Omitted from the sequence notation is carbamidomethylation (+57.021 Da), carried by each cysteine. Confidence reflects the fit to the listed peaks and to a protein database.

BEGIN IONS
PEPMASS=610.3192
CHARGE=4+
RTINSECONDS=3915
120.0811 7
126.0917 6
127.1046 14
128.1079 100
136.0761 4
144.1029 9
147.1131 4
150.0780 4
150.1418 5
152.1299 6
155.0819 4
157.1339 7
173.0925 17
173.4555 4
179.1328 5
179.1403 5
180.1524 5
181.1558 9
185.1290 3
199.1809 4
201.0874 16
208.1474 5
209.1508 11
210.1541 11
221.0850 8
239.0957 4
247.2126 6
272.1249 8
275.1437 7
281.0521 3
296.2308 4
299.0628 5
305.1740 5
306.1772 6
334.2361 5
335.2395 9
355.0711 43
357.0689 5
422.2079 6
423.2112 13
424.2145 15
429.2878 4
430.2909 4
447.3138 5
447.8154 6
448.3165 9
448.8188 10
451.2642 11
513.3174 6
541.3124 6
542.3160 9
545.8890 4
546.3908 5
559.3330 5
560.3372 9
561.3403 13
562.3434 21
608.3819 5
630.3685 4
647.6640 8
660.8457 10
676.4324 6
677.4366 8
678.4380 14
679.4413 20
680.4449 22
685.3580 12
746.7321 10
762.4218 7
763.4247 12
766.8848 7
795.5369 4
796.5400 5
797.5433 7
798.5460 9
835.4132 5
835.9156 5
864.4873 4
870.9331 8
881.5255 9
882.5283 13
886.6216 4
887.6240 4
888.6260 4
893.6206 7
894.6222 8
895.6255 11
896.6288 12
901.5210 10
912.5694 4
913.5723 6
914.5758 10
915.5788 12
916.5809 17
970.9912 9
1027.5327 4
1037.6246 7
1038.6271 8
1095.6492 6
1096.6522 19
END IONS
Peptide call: AEAIISIAHPDFRDELIAEAEK
Estimated confidence: 90%
Elemental formula: C108H172N28O36
Calculated mass: 2437.2489 Da
Precursor error: -0.5 ppm
Explained intensity: 14%
Neutral mass: 2437.248 Da
Stretches of unproven order: A1-E2, S6-I7, P10-D11, F12-E21
Annotated peaks: a2 at 173.0925, b2 at 201.0874, y18+++ at 685.3580, y20+++ at 746.7321, y11++ at 660.8457, y17++ at 970.9912, y17+++ at 647.6640, b3 at 272.1249, y15++ at 870.9331, imm(F) at 120.0811, y13++ at 766.8848, y14++ 13C at 835.9156, y14++ at 835.4132, y1 at 147.1131, y18++ at 1027.5327

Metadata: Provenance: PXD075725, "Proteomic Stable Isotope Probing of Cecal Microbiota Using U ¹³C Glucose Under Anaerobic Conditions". Experimental condition: organism: mouse cecal microbiota; treatment: 100% U-13C glucose labelling; medium: deoxygenated M9 medium with 0.3 g/L sodium thioglycolate; setting: anaerobic incubation. Proteolysis: trypsin. Peptides were fragmented with HCD and the spectra were recorded on Orbitrap Fusion Lumos.